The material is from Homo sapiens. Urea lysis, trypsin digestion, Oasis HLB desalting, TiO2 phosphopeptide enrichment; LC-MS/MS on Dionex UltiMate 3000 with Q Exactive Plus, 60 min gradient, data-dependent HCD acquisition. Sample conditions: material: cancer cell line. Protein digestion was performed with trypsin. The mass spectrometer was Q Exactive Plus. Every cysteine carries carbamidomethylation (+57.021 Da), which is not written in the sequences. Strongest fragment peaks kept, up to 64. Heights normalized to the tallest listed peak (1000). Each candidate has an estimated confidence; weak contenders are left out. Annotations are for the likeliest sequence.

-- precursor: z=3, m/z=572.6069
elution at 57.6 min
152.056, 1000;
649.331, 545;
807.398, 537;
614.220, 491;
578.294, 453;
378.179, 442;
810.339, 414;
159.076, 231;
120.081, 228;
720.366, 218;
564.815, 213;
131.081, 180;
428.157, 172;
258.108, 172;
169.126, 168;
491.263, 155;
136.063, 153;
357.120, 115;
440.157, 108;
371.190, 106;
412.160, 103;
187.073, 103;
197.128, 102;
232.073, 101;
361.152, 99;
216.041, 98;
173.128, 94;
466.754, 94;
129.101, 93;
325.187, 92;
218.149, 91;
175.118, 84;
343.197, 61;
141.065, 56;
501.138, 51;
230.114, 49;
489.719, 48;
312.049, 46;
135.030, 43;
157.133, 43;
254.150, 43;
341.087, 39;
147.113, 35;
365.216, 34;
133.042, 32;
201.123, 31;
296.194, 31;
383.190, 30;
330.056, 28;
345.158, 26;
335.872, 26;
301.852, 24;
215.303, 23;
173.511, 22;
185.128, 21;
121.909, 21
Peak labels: [(147.113, "y(1)+ +K"), (218.149, "y(2)+ +A"), (378.179, "y(3)+ +C"), (491.263, "y(4)+ +I"), (578.294, "y(5)+ +S"), (649.331, "y(6)+ +A"), (720.366, "y(7)+ +A"), (807.398, "y(8)+ +S"), (187.073, "b(2)+ +AD"), (258.108, "b(3)+ +A"), (371.190, "b(4)+ +L"), (614.220, "b(5)+ +Y(+79.97)"), (810.339, "b(7)+ +PV"), (129.101, "y(1)-H2O+"), (201.123, "y(2)-NH3+"), (361.152, "y(3)-NH3+"), (159.076, "a(2)+"), (230.114, "a(3)+"), (343.197, "a(4)+"), (157.133, "AL-CO internal"), (185.128, "AL internal"), (197.128, "PV internal"), (232.073, "CA internal"), (296.194, "PVV internal"), (341.087, "Y(+79.97)P internal"), (345.158, "ICA internal"), (357.120, "LY(+79.97) internal"), (428.157, "ALY(+79.97) internal"), (440.157, "Y(+79.97)PV internal"), (133.042, "imm. C(cam)"), (216.041, "imm. Y(ph)")]
Proposed peptide: ADALY(+79.97)PVVSAASICAK
How sure: 0.99
Mods: phosphorylation on Y5; Formula: C72H119N18O26PS; Error: -0.7 ppm; Explained intensity: 64%; Backbone bonds with an ion: 13 of 15; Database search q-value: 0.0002; Protein match: Ribonuclease H2 subunit A (RNASEH2A, O75792); Residues: 168-183; Species: Homo sapiens; Stretches of unproven order: A1-D2, P6-V7